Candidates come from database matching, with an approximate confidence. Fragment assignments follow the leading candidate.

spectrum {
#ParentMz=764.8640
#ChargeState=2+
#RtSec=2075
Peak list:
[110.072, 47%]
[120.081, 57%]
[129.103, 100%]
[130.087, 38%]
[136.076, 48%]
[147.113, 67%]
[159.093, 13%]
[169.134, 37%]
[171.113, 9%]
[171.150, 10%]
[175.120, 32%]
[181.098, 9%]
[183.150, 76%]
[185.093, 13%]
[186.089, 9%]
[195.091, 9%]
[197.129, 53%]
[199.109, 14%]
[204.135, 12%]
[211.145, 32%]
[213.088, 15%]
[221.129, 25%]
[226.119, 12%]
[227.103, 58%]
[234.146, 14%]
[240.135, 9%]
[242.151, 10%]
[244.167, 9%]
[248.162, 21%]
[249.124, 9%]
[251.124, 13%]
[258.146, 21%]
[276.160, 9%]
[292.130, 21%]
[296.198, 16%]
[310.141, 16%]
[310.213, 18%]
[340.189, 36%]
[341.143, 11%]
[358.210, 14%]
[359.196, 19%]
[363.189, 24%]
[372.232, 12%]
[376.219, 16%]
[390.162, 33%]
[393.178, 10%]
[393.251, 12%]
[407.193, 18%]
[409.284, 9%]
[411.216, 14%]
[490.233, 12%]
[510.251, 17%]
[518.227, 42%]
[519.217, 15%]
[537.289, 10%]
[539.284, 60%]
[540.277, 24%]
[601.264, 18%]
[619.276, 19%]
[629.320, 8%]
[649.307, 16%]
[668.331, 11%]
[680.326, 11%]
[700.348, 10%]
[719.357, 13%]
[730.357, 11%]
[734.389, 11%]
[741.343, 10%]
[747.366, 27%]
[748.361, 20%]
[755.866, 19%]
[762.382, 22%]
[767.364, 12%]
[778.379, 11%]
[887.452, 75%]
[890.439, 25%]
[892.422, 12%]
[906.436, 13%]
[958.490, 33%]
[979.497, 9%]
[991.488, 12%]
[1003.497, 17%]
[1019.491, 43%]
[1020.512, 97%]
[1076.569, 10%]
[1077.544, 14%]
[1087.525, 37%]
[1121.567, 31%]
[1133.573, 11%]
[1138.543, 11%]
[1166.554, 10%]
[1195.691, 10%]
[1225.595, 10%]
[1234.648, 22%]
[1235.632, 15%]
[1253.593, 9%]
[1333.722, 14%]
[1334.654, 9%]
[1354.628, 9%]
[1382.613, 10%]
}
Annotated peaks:
mz,ion
147.113,y_1
276.160,y_2
363.189,y_3
510.251,y_4
767.364,y_6
700.348,y_11(2+)
649.307,b_5
762.382,b_6
890.439,b_7
1019.491,b_8
1166.554,b_9
1253.593,b_10
1382.613,b_11
129.103,y_1-18
130.087,y_1-17
258.146,y_2-18
1225.595,y_10-18
734.389,a_6
991.488,a_8
1354.628,a_11
755.866,prec-18(2+)
120.081,imm(F)
Leading candidate: ERESFIQEFSEK, probability 99%
Modifications: none
Chemical formula: C67H101N17O24
Mass error: -4.6 ppm
Intensity explained: 25%
Bonds covered: 8 of 11
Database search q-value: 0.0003
Observed mass: 1527.713 Da

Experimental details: Peptides were produced with trypsin as the protease. Fragment ions were generated by HCD.